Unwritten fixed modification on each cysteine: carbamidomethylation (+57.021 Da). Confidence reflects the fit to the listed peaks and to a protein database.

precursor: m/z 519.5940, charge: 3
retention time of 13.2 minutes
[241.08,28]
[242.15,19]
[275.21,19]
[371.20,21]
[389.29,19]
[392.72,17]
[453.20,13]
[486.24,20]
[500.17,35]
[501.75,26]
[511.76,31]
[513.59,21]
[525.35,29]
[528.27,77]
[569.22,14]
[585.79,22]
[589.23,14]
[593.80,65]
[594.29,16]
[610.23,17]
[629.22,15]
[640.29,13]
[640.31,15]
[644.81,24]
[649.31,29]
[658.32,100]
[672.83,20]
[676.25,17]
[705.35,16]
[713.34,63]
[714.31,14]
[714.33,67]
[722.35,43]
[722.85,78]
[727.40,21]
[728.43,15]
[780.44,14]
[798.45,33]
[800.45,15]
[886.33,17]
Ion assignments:
y2+: 275.21
y4+: 525.35
y6+: 727.40
y7+: 798.45
y9++: 528.27
y10++: 593.80
y11++: 658.32
y12++: 722.35
b2+: 242.15
b3+: 371.20
y7-H2O+: 780.44
y11-H2O++: 649.31
y12-H2O++: 713.34
p-H2O+++: 513.59
Top candidate: IQEMQEASDHLKK (99%)
Formula: C65H109N19O23S; Calculated monoisotopic mass: 1555.7664 Da; Precursor error: -4.0 ppm; Intensity explained: 48%; Backbone bonds with an ion: 8 of 12; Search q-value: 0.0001; Protein: Unconventional myosin-Vc (MYO5C, Q9NQX4); Residues: 1282-1294; Taxon: Homo sapiens

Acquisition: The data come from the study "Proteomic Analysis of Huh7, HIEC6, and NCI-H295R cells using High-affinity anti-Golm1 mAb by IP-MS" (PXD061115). The biological source of the sample is Homo sapiens. Digestion protease: trypsin. What were the spectra measured on? Bruker Daltonics timsTOF series.